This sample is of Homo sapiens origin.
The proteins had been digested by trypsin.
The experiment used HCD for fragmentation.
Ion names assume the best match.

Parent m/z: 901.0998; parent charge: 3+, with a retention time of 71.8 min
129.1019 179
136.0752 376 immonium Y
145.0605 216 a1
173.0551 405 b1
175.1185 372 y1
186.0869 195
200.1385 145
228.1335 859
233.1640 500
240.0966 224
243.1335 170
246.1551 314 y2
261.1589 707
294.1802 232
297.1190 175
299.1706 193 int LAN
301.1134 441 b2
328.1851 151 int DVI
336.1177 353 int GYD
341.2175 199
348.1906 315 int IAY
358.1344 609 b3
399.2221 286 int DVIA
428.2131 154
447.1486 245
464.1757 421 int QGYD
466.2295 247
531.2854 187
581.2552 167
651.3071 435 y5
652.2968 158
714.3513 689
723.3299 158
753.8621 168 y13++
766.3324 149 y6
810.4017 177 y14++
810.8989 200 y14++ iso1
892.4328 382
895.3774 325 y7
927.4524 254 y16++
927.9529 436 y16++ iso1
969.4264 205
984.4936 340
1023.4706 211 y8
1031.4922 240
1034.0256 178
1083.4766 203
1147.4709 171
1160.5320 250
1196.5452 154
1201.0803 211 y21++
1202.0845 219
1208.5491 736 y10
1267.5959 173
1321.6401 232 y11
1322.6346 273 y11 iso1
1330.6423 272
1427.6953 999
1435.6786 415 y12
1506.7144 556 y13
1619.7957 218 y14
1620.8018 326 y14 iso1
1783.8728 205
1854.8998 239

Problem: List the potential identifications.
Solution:
  [Carbamyl]-EQGYDVIAYLANIGQKEDFEEAR [99%]

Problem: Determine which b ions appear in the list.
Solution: b1, b2 and b3.